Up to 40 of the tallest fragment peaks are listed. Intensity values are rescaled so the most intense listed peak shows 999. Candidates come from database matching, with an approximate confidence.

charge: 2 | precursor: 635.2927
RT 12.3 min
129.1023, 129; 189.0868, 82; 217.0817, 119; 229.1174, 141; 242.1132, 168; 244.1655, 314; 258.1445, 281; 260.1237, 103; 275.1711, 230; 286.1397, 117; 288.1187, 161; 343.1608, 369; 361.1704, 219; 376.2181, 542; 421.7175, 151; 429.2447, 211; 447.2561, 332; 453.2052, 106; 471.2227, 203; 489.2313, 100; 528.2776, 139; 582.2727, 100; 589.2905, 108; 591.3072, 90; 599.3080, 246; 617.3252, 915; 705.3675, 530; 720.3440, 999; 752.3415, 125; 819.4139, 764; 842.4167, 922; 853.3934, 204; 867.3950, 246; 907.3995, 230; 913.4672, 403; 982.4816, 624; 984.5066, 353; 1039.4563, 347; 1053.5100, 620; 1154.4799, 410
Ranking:
  SEAYVSC[+57.0215]AQVR | 90%
Modifications: carbamidomethylation on C7
Calculated monoisotopic mass: 1268.5819 Da
Matched intensity: 28%
Backbone bonds with an ion: 4 of 10
Protein: ACT domain-containing protein (PPAR00522_LOCUS14130, A0A6U0WSM7)
Residues: 227-237
Measured neutral mass: 1268.571 Da
Fragment annotation: y6 = 720.3440, y7 = 819.4139, y8 = 982.4816, y9 = 1053.5100, b2 = 217.0817, b3 = 288.1187, a2 = 189.0868, a3 = 260.1237

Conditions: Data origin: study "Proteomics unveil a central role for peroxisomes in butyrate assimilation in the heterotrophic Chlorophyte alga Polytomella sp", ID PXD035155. The sample was taken from Polytomella sp. SAG 198.80. Total cell proteins stacked in 12% SDS-PAGE, in-gel trypsin digestion; nanoLC-MS/MS on Ultimate 3000 RSLCnano with C18 column (80 min gradient) and Q Exactive HF; label-free MS1 quantification. Conditions of this sample: strain: SAG 198.80; material: cells; medium: HAP medium with acetate (1 gC/L); time: exponential growth phase. The enzyme used for digestion was trypsin. Source instrument: Q Exactive HF.